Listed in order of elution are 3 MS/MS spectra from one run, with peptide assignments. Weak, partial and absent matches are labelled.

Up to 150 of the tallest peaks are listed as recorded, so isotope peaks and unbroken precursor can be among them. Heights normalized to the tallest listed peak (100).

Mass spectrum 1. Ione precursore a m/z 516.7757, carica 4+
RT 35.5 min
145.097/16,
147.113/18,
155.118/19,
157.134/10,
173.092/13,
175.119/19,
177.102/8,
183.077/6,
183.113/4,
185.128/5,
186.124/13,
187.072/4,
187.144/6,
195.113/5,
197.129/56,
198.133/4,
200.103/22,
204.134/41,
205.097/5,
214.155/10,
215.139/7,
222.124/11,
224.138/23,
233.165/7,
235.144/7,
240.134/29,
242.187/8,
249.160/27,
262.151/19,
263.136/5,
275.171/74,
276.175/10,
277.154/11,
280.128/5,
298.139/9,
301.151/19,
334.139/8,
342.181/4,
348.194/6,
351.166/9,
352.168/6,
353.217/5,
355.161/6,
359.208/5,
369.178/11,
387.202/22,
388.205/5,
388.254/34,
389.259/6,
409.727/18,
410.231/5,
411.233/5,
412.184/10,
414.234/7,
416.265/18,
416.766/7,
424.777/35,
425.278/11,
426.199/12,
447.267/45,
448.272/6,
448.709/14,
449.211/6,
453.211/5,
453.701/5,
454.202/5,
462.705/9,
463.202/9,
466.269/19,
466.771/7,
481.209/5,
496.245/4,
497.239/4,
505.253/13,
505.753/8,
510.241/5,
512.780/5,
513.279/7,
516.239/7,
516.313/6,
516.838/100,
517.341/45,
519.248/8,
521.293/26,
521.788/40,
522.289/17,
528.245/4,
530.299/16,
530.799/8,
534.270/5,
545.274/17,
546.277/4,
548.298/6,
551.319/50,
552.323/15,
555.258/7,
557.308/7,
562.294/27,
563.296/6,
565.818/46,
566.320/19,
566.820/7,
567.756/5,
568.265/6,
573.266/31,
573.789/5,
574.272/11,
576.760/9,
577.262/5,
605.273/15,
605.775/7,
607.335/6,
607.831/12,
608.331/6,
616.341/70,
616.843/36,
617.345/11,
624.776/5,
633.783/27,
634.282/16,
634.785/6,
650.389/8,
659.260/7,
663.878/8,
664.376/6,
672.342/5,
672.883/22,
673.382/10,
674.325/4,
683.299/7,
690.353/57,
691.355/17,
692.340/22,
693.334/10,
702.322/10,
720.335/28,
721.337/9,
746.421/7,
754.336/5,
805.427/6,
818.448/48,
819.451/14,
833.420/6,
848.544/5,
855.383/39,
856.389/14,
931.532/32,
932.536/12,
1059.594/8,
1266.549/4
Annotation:
ion	m/z
internal-TA-CO	145.097
internal-TA	173.092
y1	175.119
internal-GF-CO	177.102
internal-GK	186.124
internal-EG	187.072
internal-LT-CO	187.144
internal-LT-H2O	197.129
internal-LT-H2O isotope	198.133
internal-AQ	200.103
internal-GF	205.097
internal-LT	215.139
b2-H2O	222.124
y4++	224.138
b2	240.134
internal-LK	242.187
y2	262.151
internal-TAQ	301.151
internal-EGF	334.139
b3-H2O	351.166
internal-GFF	352.168
b3	369.178
y7++	409.727
y7++ isotope	410.231
internal-LTAQ	414.234
b4	426.199
y4	447.267
y4 isotope	448.272
y8++	466.269
y8++ isotope	466.771
internal-EGFF	481.209
y9-H2O++	521.293
y9-NH3++	521.788
y9-NH3++ isotope	522.289
y9++	530.299
y9++ isotope	530.799
a5	545.274
a5 isotope	546.277
b5-H2O	555.258
y10-NH3++	557.308
y5	562.294
y5 isotope	563.296
y10++	565.818
y10++ isotope	566.320
y10++ 2nd isotope	566.820
b5	573.266
b5 isotope	574.272
y11-H2O++	607.335
y11-NH3++	607.831
y11-NH3++ isotope	608.331
y11++	616.341
y11++ isotope	616.843
y11++ 2nd isotope	617.345
y12-H2O++	663.878
y12-H2O++ isotope	664.376
y6-H2O	672.342
y12++	672.883
y12++ isotope	673.382
y6	690.353
y6 isotope	691.355
a6	692.340
b6-H2O	702.322
b6	720.335
b6 isotope	721.337
y13++	746.421
a7	805.427
y7	818.448
y7 isotope	819.451
b7	833.420
y8	931.532
y8 isotope	932.536
y9	1059.594
Ranked matches:
#1 (pyro)-QKEGFFLTAQLKQDGKSR (high, 99%)
Theoretical neutral mass: 2063.0800 Da
Precursor error: -3.0 ppm
Bond coverage: 15 of 17

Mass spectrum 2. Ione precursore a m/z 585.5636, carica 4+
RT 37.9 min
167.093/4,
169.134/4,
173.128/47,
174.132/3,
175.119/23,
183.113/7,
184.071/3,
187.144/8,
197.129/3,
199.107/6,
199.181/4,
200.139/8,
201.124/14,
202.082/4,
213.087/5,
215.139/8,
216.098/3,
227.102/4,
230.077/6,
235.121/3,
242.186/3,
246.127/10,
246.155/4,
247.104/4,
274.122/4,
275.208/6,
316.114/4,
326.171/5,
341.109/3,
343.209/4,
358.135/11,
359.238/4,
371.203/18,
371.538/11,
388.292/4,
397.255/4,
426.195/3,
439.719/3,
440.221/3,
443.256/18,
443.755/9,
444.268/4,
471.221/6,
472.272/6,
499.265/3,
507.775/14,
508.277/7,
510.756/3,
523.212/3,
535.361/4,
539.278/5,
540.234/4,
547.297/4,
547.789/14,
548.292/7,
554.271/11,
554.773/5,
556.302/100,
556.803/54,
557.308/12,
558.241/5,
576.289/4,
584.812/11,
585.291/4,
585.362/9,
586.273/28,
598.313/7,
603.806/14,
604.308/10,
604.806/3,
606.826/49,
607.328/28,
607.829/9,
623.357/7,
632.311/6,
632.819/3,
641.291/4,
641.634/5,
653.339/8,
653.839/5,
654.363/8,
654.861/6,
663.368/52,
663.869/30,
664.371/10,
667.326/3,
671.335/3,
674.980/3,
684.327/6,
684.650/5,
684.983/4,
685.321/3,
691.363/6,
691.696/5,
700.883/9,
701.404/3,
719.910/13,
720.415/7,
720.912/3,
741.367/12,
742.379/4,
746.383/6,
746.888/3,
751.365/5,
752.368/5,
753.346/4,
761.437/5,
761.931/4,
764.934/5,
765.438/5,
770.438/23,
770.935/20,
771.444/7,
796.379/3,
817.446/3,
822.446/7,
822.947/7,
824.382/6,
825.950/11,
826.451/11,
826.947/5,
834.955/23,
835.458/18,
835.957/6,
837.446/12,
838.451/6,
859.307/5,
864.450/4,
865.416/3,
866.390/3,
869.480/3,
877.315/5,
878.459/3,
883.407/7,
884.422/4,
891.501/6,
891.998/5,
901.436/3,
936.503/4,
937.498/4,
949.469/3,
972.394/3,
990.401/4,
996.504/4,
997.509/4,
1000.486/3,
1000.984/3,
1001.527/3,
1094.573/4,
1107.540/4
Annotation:
ion	m/z
a2	173.128
a2 isotope	174.132
y1	175.119
b2-H2O	183.113
internal-TL-CO	187.144
internal-TL-H2O	197.129
internal-TP	199.107
b2	201.124
internal-NN(deam)-CO	202.082
internal-TL	215.139
internal-PE	227.102
internal-NN(deam)	230.077
y2	246.155
y3	343.209
internal-NN(deam)Q	358.135
y10+++	371.203
y10+++ isotope	371.538
y4-NH3	440.221
y8++	443.256
y8++ isotope	443.755
internal-LNN(deam)Q	471.221
y9-NH3++	499.265
y9++	507.775
y9++ isotope	508.277
y10-H2O++	547.297
y10-NH3++	547.789
y10-NH3++ isotope	548.292
y10++	556.302
y10++ isotope	556.803
y10++ 2nd isotope	557.308
y11-NH3++	598.313
y11++	606.826
y11++ isotope	607.328
y11++ 2nd isotope	607.829
y12-H2O++	654.363
y12-H2O++ isotope	654.861
y12++	663.368
y12++ isotope	663.869
y12++ 2nd isotope	664.371
b6	671.335
y13++	719.910
y13++ isotope	720.415
y13++ 2nd isotope	720.912
y14++	770.438
y14++ isotope	770.935
y14++ 2nd isotope	771.444
y15-H2O++	825.950
y15-H2O++ isotope	826.451
y15-H2O++ 2nd isotope	826.947
y15++	834.955
y15++ isotope	835.458
y15++ 2nd isotope	835.957
y16++	891.501
y16++ isotope	891.998
b9-H2O	996.504
y9-NH3	997.509
y10-NH3	1094.573
Ranked matches:
#1 SLNN(deam)QIETLLTPEGSRKNPAR (low, 45%)
#2 SLN(deam)NQIETLLTPEGSRKNPAR (very low, 30%)
#3 SLNNQ(deam)IETLLTPEGSRKNPAR (very low, 20%)

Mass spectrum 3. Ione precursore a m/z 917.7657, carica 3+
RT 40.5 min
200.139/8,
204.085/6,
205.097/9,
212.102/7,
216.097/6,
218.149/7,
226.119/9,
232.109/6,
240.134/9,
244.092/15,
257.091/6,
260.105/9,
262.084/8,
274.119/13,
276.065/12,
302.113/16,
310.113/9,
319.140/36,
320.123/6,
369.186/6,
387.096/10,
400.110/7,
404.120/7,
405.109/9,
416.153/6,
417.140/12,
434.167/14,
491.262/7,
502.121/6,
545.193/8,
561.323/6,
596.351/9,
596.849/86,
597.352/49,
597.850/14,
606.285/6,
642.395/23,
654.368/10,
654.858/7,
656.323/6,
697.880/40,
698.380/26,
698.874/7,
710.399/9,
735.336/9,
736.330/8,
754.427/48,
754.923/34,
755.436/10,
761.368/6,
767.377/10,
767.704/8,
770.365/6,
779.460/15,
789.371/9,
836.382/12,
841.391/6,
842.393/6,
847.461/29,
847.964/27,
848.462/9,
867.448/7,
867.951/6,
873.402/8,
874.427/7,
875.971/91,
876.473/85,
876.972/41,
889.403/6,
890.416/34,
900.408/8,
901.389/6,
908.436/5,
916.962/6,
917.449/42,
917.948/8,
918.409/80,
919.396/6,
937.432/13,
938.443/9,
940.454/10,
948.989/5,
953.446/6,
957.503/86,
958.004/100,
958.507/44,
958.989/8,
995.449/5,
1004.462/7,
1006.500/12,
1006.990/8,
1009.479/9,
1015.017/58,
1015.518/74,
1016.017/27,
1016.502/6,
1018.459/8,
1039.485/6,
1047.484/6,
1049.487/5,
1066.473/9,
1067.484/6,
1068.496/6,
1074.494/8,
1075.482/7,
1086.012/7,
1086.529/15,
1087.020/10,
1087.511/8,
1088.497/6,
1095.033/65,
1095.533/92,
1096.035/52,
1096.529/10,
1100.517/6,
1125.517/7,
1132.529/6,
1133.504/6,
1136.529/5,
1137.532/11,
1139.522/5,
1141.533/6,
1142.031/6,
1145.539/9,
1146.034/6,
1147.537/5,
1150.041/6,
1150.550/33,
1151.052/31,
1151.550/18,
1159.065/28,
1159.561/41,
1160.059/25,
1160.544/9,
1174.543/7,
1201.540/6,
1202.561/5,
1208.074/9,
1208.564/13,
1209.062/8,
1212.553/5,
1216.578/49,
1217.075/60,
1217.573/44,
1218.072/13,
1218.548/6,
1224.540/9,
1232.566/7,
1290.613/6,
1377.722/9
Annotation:
ion	m/z
internal-GF	205.097
internal-DQ-CO	216.097
internal-DQ	244.092
internal-C(cam)D	276.065
b3-NH3	302.113
b3	319.140
internal-GFD	320.123
b4-H2O	416.153
b4-NH3	417.140
b4	434.167
y11++	596.849
y11++ isotope	597.352
y11++ 2nd isotope	597.850
y6	642.395
y12++	654.368
y13++	697.880
y13++ isotope	698.380
y14++	754.427
y14++ isotope	754.923
y7	779.460
y15++	847.461
y15++ isotope	847.964
y15++ 2nd isotope	848.462
y16++	875.971
y16++ isotope	876.473
y16++ 2nd isotope	876.972
y17-NH3++	948.989
y17++	957.503
y17++ isotope	958.004
y17++ 2nd isotope	958.507
y18-NH3++	1006.500
y18++	1015.017
y18++ isotope	1015.518
y18++ 2nd isotope	1016.017
y19-NH3++	1086.529
y19++	1095.033
y19++ isotope	1095.533
y19++ 2nd isotope	1096.035
y19++ 3rd isotope	1096.529
y20-NH3++	1150.550
y20-NH3++ isotope	1151.052
y20-NH3++ 2nd isotope	1151.550
y20++	1159.065
y20++ isotope	1159.561
y20++ 2nd isotope	1160.059
y21++	1216.578
y21++ isotope	1217.075
y21++ 2nd isotope	1217.573
y21++ 3rd isotope	1218.072
y13-NH3	1377.722
Ranked matches:
#1 NGFDQC(cam)DYGWLSDASVRHPVTVAR isolated at M+1 (fairly high, 90%)
Theoretical neutral mass: 2749.2667 Da
Bond coverage: 13 of 23

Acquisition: Source species: Homo sapiens. Proteins were proteolysed with trypsin. MS/MS fragmentation: HCD.